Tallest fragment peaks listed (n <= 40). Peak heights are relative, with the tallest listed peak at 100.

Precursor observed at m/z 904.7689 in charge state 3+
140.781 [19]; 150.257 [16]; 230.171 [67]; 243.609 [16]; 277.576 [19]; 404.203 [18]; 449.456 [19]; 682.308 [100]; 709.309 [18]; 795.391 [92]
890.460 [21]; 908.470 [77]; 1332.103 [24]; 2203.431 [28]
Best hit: [TMT6plex]-C[Carbamidomethyl]YELLVGNPPFESASHNETYR, low
Measured neutral mass: 2711.285 Da
Explained peaks:
230.171 intact tag
682.308 b3
795.391 b4
890.460 b5-H2O
908.470 b5

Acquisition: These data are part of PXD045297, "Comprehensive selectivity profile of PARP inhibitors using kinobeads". The analysed material came from Homo sapiens. Experimental condition: material: lysate mix of HEK293, K-562, HepG2 cells and placenta; method: kinobeads pull-down, TMT labelled. Enzyme: trypsin.